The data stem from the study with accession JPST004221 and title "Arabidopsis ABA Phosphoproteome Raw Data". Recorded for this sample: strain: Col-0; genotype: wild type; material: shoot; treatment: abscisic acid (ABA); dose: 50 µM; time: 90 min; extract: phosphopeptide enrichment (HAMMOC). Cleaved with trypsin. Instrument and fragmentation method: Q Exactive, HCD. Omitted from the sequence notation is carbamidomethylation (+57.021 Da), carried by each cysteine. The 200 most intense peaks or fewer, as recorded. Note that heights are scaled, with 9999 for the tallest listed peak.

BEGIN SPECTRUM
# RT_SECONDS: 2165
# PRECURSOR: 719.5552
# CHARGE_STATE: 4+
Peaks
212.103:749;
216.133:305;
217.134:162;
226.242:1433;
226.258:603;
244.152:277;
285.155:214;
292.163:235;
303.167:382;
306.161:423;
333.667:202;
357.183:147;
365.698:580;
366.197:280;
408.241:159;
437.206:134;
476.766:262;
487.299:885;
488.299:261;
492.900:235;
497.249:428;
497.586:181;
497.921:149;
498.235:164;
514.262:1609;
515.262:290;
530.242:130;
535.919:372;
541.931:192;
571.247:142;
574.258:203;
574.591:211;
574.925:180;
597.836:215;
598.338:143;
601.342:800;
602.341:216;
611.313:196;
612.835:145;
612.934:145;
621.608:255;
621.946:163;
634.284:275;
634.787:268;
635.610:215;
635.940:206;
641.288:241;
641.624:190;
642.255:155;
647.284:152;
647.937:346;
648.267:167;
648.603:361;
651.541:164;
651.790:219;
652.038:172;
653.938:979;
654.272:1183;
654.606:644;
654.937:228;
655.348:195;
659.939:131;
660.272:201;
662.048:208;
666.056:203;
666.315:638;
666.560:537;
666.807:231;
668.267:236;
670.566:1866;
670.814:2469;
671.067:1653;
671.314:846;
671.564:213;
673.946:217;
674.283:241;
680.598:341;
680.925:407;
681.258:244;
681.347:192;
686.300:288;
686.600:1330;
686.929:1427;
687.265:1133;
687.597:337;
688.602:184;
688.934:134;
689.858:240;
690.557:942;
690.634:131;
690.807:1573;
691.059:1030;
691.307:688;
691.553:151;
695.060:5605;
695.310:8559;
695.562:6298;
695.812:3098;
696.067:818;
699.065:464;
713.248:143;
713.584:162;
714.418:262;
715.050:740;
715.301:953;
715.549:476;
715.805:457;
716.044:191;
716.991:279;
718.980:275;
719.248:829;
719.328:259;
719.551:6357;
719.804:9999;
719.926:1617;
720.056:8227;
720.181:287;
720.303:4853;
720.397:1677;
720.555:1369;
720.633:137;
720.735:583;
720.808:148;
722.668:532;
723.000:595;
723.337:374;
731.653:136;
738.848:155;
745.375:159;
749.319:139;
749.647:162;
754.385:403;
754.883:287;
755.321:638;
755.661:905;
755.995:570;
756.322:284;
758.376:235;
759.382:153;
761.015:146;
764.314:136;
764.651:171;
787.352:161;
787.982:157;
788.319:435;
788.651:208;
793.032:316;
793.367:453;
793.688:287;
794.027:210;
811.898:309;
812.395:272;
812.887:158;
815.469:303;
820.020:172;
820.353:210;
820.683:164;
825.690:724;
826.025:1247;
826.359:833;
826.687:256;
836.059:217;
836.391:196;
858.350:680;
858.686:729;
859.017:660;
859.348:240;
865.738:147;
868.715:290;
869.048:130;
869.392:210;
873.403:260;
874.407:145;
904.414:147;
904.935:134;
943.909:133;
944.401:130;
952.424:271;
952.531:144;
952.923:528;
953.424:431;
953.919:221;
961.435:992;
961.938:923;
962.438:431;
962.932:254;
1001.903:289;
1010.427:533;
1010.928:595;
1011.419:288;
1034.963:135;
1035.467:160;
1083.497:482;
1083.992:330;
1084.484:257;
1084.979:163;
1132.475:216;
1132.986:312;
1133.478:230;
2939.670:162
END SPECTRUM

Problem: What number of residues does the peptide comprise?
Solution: A total of 24 residues.

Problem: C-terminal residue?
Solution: Arginine, i.e. R.

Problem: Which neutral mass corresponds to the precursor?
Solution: Mass (neutral) 2874.192 Da, computed as (m/z − 1.00728) × 4.

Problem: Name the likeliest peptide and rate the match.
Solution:
* SSKPNPFDS[+79.9663]DDES[+79.9663]DNKHTLNPSKR | 0.99

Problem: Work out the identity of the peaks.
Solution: 487.30 = y4 | 244.15 = y4²⁺ | 601.34 = y5 | 714.42 = y6 | 815.47 = y7 | 408.24 = y7²⁺ | 952.53 = y8 | 476.77 = y8²⁺ | 597.84 = y10²⁺ | 655.35 = y11²⁺ | 738.85 = y12²⁺ | 492.90 = y12³⁺ | 535.92 = y13³⁺ | 574.26 = y14³⁺ | 1001.90 = y16²⁺ | 668.27 = y16³⁺ | 787.98 = y19³⁺ | 858.35 = y21³⁺ | 303.17 = b3 | 514.26 = b5 | 611.31 = b6 | 306.16 = b6²⁺ | 758.38 = b7 | 873.40 = b8 | 437.21 = b8²⁺ | 292.16 = y5-H2O²⁺ | 689.86 = y12-H3PO4²⁺ | 754.39 = y13-H3PO4²⁺ | 811.90 = y14-H3PO4²⁺ | 952.92 = y16-H3PO4²⁺ | 1010.43 = y17-H3PO4²⁺ | 1132.48 = y19-H3PO4²⁺ | 285.16 = b3-H2O | 695.06 = precursor-H3PO4⁴⁺ | 715.05 = precursor-H2O⁴⁺ | 715.30 = precursor-NH3⁴⁺ | 719.55 = precursor⁴⁺ | 571.25 = PNPFD internal | 488.30 = y4 13C | 515.26 = b5 13C | 574.59 = y14³⁺ 13C | 574.93 = y14³⁺ 13C2 | 598.34 = y10²⁺ 13C | 602.34 = y5 13C | 695.31 = precursor-H3PO4⁴⁺ 13C | 695.56 = precursor-H3PO4⁴⁺ 13C2 | 695.81 = precursor-H3PO4⁴⁺ 13C3 | 715.55 = precursor-NH3⁴⁺ 13C | 715.81 = precursor-NH3⁴⁺ 13C2 | 719.80 = precursor⁴⁺ 13C | 720.06 = precursor⁴⁺ 13C2 | 720.30 = precursor⁴⁺ 13C3 | 754.88 = y13-H3PO4²⁺ 13C | 759.38 = b7 13C | 788.32 = y19³⁺ 13C | 788.65 = y19³⁺ 13C2 | 812.40 = y14-H3PO4²⁺ 13C | 858.69 = y21³⁺ 13C | 859.02 = y21³⁺ 13C2 | 859.35 = y21³⁺ 13C3 | 874.41 = b8 13C | 953.42 = y16-H3PO4²⁺ 13C | 953.92 = y16-H3PO4²⁺ 13C2 | 1010.93 = y17-H3PO4²⁺ 13C | 1132.99 = y19-H3PO4²⁺ 13C | 1133.48 = y19-H3PO4²⁺ 13C2

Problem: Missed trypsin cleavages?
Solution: 2 in total, after K16 and K23.

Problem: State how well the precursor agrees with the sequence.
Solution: +2.0 ppm, based on a calculated m/z of 719.5537.

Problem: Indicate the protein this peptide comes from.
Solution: SNAP25 homologous protein SNAP33 (SNAP33, Q9S7P9), residues 21 to 44 (other genes whose proteins hold it: 1).